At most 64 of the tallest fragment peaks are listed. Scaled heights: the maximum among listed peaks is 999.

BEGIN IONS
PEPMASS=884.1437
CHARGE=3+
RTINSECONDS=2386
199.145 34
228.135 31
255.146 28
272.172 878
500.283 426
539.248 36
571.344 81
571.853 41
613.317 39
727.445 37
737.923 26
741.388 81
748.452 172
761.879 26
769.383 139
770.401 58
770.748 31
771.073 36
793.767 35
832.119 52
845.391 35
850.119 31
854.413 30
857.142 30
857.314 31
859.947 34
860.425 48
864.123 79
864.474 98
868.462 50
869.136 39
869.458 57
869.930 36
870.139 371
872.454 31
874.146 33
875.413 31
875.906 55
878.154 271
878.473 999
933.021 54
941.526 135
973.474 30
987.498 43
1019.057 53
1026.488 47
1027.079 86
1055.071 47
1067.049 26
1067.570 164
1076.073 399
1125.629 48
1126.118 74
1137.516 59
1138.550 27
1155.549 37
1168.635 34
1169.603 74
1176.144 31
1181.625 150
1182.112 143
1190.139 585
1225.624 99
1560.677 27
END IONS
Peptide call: INIPPQRGPRPIREAGEPGDVEPR
Confidence: 0.90
PTMs: none | Molecular formula: C114H188N38O35 | Calculated monoisotopic mass: 2649.4099 Da | Share of listed intensity explained: 64% | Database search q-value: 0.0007 | Protein match: Ras GTPase-activating protein-binding protein 1 (G3bp1, P97855) | Organism: Mus musculus | Neutral mass: 2649.409 Da | Order not shown by the fragments: I1-N2, I3-R13, A15-E17, P18-D20, P23-R24
Assigned peaks: 878.47 p-NH3^3+; 272.17 y2; 1190.14 b22^2+; 500.28 y4; 1076.07 b20^2+; 878.15 p-H2O^3+; 748.45 b13^2+; 1067.57 b20-NH3^2+; 1181.63 b22-NH3^2+; 769.38 y7; 941.53 b17^2+; 1137.52 y11-H2O; 933.02 b17-NH3^2+; 1125.63 b21^2+; 1026.49 y10; 228.14 b2; 255.15 y2-NH3

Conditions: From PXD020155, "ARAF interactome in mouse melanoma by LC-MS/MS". Biological source: Mus musculus. The study asks which proteins bind ARAF in NRAS-mutated mouse melanoma cells. Endogenous ARAF was immunoprecipitated from ARAF-only cells (BRAF and CRAF double knockout, 5 replicates) and from control cells with shRNA knockdown of ARAF (4 replicates). The immune complexes were compared by label-free quantitative LC-MS/MS. Sample conditions: strain: NRAS-mutated mouse melanoma cells; material: cultured melanoma cells; medium: HAM F-12 with 10% fetal bovine serum; extract: anti-ARAF immunoprecipitation, on-bead tryptic digest. The proteins had been digested by trypsin. Instrument used: Q Exactive HF-X. Fragmentation used: HCD.